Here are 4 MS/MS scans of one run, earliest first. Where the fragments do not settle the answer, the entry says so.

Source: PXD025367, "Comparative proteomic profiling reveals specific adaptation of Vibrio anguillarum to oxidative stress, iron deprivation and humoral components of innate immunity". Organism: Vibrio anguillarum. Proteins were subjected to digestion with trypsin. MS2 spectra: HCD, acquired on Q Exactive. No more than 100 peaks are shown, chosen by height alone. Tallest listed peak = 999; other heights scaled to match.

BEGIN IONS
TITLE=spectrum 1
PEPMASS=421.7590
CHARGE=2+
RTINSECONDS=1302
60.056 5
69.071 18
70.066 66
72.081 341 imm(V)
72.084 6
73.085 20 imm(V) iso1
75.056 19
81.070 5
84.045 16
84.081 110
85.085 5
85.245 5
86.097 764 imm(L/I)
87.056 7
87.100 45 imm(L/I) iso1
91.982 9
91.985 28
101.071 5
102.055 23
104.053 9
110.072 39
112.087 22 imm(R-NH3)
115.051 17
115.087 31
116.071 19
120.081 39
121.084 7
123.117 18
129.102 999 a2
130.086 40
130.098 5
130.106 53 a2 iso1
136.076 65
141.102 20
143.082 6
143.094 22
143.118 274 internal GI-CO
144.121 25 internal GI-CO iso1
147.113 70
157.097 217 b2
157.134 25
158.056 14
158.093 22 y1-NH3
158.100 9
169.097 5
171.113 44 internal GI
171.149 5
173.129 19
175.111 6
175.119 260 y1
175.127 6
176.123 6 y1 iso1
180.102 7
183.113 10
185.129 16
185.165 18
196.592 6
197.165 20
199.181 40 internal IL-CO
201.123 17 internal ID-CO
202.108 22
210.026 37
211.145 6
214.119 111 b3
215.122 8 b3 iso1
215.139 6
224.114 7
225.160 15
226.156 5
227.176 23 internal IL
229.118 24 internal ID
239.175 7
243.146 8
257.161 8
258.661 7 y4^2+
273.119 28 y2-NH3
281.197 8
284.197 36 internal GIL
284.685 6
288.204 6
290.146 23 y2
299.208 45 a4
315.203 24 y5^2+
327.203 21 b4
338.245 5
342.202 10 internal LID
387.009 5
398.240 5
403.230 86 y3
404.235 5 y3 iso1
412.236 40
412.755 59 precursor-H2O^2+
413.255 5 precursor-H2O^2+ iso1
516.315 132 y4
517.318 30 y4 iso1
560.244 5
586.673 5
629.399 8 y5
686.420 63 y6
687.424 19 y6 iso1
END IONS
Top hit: GVGILIDR [90%]
Calculated mass: 841.5022 Da
Share of listed intensity explained: 78%
Cleavages seen: 6 of 7
Protein: GTPase Der (der, A0AAW4ADF3)
Position in protein: 150-157
Observed mass: 841.503 Da

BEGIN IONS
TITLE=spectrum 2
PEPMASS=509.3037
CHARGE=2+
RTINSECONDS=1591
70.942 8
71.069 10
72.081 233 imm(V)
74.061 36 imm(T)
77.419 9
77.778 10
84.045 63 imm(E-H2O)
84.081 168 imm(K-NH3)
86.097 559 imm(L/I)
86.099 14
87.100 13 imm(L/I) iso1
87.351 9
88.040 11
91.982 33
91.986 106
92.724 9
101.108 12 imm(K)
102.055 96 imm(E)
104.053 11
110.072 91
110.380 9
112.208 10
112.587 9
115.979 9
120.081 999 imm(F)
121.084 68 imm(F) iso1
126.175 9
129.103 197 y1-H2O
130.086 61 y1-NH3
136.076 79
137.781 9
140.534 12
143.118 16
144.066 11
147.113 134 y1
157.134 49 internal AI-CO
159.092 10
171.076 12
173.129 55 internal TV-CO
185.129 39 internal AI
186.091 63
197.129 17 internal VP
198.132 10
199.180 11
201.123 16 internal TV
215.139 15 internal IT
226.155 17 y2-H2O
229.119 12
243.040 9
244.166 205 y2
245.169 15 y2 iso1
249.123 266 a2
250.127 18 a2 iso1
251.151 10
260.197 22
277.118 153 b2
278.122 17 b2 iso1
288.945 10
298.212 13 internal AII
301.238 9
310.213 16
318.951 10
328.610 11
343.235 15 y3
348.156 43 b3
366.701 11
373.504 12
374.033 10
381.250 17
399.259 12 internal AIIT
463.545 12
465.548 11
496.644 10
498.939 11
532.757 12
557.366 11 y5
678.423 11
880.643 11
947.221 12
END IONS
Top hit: FEAIITVPK [80%]; alternatively another sequence or form [20%]
Observed mass: 1016.593 Da

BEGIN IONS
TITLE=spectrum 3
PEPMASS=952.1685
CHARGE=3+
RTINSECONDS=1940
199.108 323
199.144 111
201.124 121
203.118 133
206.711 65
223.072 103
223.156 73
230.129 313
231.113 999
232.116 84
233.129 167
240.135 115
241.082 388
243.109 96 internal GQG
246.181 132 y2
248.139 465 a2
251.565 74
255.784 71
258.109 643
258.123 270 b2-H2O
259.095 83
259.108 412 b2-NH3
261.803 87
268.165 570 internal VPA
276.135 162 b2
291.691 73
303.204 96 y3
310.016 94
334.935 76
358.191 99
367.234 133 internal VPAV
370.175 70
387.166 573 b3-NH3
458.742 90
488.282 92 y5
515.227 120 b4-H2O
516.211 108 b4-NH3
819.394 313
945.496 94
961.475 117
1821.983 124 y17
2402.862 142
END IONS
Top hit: QFQESGLSGVPAVVVNNHYLVQGQGVK [60%]; alternatively another sequence or form [40%]
Observed mass: 2853.484 Da

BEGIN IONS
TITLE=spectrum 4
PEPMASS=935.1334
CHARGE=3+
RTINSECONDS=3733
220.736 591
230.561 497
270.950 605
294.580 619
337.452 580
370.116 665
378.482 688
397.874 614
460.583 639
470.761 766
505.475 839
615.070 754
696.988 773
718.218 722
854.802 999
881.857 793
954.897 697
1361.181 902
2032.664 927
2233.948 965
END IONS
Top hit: unassigned
Observed mass: 2802.378 Da